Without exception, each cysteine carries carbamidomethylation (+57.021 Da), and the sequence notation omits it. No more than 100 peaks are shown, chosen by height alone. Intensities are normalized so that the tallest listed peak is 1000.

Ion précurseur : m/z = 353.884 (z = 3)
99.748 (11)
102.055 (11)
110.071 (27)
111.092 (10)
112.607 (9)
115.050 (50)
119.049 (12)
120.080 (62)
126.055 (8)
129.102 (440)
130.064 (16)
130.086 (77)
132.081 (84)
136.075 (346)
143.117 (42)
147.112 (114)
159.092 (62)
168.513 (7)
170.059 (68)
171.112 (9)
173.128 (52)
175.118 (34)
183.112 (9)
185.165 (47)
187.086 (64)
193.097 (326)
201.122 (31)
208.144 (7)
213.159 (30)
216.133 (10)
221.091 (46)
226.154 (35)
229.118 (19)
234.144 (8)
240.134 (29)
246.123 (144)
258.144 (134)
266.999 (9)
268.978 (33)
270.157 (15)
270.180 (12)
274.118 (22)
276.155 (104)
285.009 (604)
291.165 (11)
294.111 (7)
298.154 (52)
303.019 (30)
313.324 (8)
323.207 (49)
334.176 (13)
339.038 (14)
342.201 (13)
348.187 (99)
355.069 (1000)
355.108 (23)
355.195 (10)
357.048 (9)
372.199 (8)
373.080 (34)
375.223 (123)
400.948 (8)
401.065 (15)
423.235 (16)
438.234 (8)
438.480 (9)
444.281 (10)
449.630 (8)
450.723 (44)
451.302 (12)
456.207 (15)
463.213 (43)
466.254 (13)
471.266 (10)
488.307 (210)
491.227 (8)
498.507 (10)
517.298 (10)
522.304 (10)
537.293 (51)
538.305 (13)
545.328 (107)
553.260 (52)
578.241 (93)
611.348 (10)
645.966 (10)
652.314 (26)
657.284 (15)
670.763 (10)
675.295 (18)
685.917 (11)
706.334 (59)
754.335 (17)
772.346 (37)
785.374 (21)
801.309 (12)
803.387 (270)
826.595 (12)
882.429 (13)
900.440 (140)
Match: KTTIVQLEK
Probability correct: 85%
Other possibilities: something unlisted (prob. 15%)
PTMs: none
Calculated mass: 1058.6336 Da
Observed mass: 1058.630 Da
Order taken from the database: K1-I4, Q6-L7
Peak annotations: 102.055 imm E | 129.102 y1-H2O | 130.086 y1-NH3 | 147.112 y1 | 258.144 y2-H2O | 276.155 y2 | 444.281 b4 | 517.298 y4
Probably mixed in: LSWKPPKDDGGSK [z=4] - 201.122 b2 | 234.144 y2 | 291.165 y3 | 348.187 y4 | 463.213 y5 | 578.241 y6 | 706.334 y7 | 803.387 y8 | 900.440 y9

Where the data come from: The sample under study is from Schistosoma mansoni. Recorded for this sample: material: esophageal fragment of adult worm; time: adult, 45 days after mouse infection. Proteolytic enzyme: trypsin. Measurements were performed with Q Exactive HF as the instrument.